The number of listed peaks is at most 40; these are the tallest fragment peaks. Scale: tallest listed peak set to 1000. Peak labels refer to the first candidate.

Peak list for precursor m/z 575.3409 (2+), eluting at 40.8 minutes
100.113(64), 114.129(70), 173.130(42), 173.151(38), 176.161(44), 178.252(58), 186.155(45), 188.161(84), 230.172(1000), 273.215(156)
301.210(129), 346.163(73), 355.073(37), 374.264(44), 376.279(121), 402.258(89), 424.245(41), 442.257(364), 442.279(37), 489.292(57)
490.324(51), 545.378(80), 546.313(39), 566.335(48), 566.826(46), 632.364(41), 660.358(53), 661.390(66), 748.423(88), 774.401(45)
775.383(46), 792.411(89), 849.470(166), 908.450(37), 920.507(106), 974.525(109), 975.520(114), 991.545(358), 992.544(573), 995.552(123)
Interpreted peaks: y1+ (376.279), y2+ (490.324), y4+ (661.390), y5+ (748.423), y6+ (849.470), b1+ (301.210), b2+ (402.258), b3+ (489.292), b4+ (546.313), b5+ (660.358), b6+ (774.401), a1+ (273.215), a2+ (374.264), a5+ (632.364), precursor-H2O++ (566.335), precursor-NH3++ (566.826), intact tag (230.172)
Putative IDs:
1. [TMT6plex]-ATSGNNK[TMT6plex], near certain
Modifications: a TMT 6/10/11-plex tag on the N-terminus and a TMT 6/10/11-plex tag on K7; Formula: C42[13C]8H86N12[15N]2O16; Calculated mass: 1148.6555 Da; Precursor error: +10.2 ppm; Share of listed intensity explained: 46%; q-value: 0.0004; From protein: Chaperone protein DnaK (dnaK, B8FUN4); Position in protein: 191-197; Organism: Desulfitobacterium hafniense; Observed mass: 1148.667 Da; Residues whose order the peaks leave open: none

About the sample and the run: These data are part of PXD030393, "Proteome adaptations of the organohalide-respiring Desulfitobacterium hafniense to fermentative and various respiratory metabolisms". Taxon: Desulfitobacterium hafniense DCB-2. Experimental condition: strain: DCB-2; material: cells; extract: OFF-Gel peptide fraction; fraction: 12. The peptides come from proteins digested with trypsin. Instrument = Orbitrap Fusion Lumos; fragmentation = HCD.